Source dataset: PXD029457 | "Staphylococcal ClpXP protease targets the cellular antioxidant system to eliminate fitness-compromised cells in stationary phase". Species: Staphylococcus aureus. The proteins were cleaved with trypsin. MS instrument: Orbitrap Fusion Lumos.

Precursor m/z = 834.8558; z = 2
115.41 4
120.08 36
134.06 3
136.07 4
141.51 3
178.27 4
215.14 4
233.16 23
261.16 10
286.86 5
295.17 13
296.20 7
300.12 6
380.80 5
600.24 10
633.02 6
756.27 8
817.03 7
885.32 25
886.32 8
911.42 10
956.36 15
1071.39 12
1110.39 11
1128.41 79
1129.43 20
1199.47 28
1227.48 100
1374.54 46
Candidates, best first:
#1 DGSEETHEADGVFIY - 0.99
PTMs: none | Precursor error: +1.2 ppm | Bonds covered: 7 of 14 | Protein: Thioredoxin reductase (trxB, P66010) | Location: 223-237 | Neutral mass: 1667.697 Da | Termini: one end was not made by the enzyme
Identified fragments: 120.08: immonium F; 136.07: immonium Y; 233.16: int. FI-28; 261.16: int. FI; 295.17: y2; 756.27: b7; 885.32: b8; 956.36: b9; 1071.39: b10; 1110.39: b11-18; 1128.41: b11; 1199.47: a12; 1227.48: b12; 1374.54: b13